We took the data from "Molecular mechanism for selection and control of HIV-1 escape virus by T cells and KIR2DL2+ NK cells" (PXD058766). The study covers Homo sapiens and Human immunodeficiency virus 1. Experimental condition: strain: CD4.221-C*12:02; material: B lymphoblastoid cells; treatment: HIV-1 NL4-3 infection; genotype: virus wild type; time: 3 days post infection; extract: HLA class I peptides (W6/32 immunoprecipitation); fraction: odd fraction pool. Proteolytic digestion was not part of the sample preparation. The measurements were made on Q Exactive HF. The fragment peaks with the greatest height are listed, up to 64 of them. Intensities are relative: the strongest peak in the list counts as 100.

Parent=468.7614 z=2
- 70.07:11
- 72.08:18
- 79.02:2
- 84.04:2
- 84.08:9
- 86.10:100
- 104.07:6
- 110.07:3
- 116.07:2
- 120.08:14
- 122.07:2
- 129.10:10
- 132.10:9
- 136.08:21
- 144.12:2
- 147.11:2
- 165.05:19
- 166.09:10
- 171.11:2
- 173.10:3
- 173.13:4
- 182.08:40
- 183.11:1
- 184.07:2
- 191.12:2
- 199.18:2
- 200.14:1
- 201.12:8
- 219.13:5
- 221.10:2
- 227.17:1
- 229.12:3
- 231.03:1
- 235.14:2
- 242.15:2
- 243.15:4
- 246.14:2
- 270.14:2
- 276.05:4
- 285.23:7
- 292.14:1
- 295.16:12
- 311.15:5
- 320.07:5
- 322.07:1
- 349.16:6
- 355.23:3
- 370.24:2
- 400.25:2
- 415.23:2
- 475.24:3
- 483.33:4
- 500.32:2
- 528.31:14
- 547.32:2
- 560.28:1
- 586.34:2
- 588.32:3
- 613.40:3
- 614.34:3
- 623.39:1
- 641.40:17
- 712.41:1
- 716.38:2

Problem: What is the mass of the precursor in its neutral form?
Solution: 935.508 Da, which is the difference m/z − 1.00728 multiplied by 2.

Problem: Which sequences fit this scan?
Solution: KAFSIGSNL
How sure: 95%

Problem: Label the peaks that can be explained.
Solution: 84.08 is immonium K-NH3 | 86.10 is immonium L/I | 120.08 is immonium F | 132.10 is y1 | 183.11 is b2-NH3 | 200.14 is b2 | 229.12 is y2-NH3 | 246.14 is y2 | 547.32 is b5 | 586.34 is b6-H2O